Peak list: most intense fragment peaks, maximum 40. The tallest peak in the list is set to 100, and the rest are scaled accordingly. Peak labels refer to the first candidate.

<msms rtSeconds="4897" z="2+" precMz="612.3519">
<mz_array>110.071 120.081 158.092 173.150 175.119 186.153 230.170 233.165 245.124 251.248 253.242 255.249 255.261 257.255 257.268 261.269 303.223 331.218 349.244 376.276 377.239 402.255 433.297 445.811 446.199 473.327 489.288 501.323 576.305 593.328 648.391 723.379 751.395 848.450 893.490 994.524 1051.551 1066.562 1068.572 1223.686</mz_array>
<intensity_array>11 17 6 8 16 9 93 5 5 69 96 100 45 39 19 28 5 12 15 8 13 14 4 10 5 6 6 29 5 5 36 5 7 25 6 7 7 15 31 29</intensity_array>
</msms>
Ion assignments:
tag ion	230.170
b4	648.391
b3	501.323
imm F	120.081
y1	175.119
b2	402.255
b1	331.218
y1-17	158.092
y8	893.490
a3	473.327
y2-17	245.124
y4-17	446.199
y6	723.379
y5	576.305
a1	303.223
Match: (+229.16)-TAVFINSSR, probability 99%
Modified residues: a TMT 6/10/11-plex tag on the N-terminus; Elemental formula: C51[13C]4H91N14[15N]O16; Mass error: +1.6 ppm; Backbone bonds with an ion: 5 of 8; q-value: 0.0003; Protein's organism: Cyprinodon variegatus; Neutral mass: 1222.689 Da; Residues whose order the peaks leave open: I5-S8

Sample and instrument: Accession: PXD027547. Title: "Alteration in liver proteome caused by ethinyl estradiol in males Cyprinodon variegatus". Sample from Cyprinodon variegatus. Recorded for this sample: run type: fraction series; material: liver; sex: male; TMT mix: 5 ethinyl estradiol 100 ng/L pools and 5 solvent control (DMSO) pools; time: 7 days exposure. Digestion enzyme: trypsin. Instrument: LTQ Orbitrap Elite.